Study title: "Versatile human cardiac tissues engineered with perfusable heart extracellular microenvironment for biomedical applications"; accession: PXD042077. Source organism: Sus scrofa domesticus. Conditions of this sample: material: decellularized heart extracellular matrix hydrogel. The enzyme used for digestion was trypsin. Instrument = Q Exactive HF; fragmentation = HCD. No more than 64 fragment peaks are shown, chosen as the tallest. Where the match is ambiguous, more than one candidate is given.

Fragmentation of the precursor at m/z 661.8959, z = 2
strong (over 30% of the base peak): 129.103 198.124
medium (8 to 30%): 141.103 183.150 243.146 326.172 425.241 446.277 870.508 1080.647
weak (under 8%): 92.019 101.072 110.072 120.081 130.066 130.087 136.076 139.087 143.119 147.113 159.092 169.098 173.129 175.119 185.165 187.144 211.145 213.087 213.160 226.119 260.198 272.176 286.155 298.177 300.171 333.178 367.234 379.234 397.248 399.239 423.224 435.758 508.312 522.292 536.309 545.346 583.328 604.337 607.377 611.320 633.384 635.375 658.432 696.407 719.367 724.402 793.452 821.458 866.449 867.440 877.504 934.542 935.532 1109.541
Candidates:
1. [+57.0215]-GKPIPDIVWLK | 55%
2. GK[+57.0215]PIPDIVWLK | 20%
The site of the modification is ambiguous.
Precursor neutral mass: 1321.777 Da
Fragment matches for the leading candidate:
y1-H2O: 129.103
y1-NH3: 130.087
y1: 147.113
imm W: 159.092
b2-NH3: 226.119
b2: 243.146
y2: 260.198
internal IPD: 326.172
internal IVW: 399.239
internal PIPD: 423.224
internal PDIV: 425.241
y7^2: 435.758
y3: 446.277
internal PIPDI: 536.309
y4: 545.346
internal PDIVW: 611.320
internal PIPDIV: 635.375
y5: 658.432
internal PDIVWL: 724.402
y7: 870.508
b8: 877.504
y9: 1080.647